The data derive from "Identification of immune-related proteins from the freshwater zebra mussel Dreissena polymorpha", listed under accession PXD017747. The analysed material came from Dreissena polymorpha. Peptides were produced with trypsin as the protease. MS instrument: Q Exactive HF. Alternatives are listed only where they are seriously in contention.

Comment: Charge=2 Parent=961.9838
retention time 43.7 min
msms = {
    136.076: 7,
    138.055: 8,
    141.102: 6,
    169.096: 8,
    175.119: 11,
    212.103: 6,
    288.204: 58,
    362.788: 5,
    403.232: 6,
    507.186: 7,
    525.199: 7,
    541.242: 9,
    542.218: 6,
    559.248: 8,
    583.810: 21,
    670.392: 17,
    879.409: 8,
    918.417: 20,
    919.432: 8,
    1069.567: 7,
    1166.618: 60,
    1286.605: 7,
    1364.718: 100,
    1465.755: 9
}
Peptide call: GTGNQTPTPPSQSPAVDLR, probability 90%
PTMs: none; Calculated monoisotopic mass: 1921.9494 Da; Precursor mass error: +1.9 ppm; Matched intensity: 80%; Cleavages seen: 8 of 18; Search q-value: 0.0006; Neutral mass: 1921.953 Da; Residues the ladder does not order: G1-Q5, P7-T8, P10-S13, P14-V16
Assigned peaks:
1364.718,y13
1166.618,y11
288.204,y2
583.810,y11++
670.392,y6
175.119,y1
541.242,b6-H2O
1465.755,y14
169.096,int. PA
559.248,b6
1069.567,y10
403.232,y3
141.102,int. PA-CO
542.218,b6-NH3